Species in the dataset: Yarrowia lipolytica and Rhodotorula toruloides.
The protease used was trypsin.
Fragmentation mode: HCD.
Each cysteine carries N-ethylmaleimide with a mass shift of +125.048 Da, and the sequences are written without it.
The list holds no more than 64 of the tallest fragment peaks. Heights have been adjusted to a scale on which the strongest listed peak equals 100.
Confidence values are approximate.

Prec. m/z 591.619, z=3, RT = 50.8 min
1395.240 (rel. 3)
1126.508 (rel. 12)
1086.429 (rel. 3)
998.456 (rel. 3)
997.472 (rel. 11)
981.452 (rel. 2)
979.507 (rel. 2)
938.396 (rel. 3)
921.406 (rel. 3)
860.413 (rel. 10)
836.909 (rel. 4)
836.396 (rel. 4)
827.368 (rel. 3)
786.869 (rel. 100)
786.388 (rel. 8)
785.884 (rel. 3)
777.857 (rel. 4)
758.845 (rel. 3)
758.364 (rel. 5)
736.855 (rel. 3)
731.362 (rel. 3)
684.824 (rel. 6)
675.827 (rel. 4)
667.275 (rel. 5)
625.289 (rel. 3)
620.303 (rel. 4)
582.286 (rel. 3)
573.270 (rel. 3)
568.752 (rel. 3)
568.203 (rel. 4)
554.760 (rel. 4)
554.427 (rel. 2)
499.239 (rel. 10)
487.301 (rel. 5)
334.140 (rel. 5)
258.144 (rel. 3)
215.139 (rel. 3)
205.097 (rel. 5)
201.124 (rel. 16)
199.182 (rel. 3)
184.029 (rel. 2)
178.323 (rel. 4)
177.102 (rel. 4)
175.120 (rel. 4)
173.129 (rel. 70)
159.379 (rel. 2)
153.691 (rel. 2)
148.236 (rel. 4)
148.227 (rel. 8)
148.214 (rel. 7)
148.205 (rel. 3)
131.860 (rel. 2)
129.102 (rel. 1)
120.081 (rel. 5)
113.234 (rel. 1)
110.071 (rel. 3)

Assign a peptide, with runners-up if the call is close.
TVGFEIEHEEDLAQR
Match confidence: confident

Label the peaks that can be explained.
mz,ion
110.071,imm H
120.081,imm F
173.129,a2
175.120,y1
177.102,GF-CO internal
201.124,b2
205.097,GF internal
258.144,b3
334.140,GFE internal
487.301,y4
499.239,y8^2
554.760,y9-H2O^2
620.303,y10^2
675.827,y11-H2O^2
684.824,y11^2
731.362,y6
758.364,y12^2
777.857,y13-H2O^2
786.869,y13^2
836.396,y14^2
860.413,y7
997.472,y8
1126.508,y9